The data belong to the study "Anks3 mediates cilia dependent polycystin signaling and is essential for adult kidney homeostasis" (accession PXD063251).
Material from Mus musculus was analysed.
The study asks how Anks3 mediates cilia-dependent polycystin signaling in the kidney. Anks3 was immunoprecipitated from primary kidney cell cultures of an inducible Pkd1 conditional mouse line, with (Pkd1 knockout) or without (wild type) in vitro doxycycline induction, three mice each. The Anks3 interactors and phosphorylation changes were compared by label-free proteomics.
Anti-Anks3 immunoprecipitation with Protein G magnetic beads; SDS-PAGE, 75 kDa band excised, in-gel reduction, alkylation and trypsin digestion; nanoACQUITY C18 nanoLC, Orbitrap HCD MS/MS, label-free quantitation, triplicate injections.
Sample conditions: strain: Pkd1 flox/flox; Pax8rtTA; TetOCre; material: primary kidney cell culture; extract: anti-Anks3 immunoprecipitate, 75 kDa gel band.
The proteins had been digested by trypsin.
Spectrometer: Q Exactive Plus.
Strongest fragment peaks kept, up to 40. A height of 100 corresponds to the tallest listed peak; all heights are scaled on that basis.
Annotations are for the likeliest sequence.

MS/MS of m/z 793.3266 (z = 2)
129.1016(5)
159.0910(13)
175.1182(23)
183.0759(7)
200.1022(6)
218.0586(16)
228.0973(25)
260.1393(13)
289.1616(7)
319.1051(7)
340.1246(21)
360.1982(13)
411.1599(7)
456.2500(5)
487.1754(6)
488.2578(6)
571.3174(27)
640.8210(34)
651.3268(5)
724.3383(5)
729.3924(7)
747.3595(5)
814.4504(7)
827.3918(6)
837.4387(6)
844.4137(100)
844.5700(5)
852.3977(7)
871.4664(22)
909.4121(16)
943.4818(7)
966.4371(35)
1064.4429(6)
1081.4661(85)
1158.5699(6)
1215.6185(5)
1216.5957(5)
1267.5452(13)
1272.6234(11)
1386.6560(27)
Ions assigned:
175.1182 → y1
289.1616 → y2
360.1982 → y3
488.2578 → y4
651.3268 → y5
852.3977 → y7
909.4121 → y8
966.4371 → y9
1081.4661 → y10
1267.5452 → y11
218.0586 → b2
319.1051 → b3
1064.4429 → y10-NH3
487.1754 → b4-H2O
200.1022 → int(QA)
159.0910 → imm. W
Candidate: GC(+57.02)TWN(+0.98)GGSNYQANR
Conf.: almost certain
Other candidates: none found
Modifications: carbamidomethylation on C2 and deamidation on N5
Calculated monoisotopic mass: 1584.6376 Da
Mass error: +0.7 ppm
Share of listed intensity explained: 42%
Species: Mus musculus
Measured neutral mass: 1584.639 Da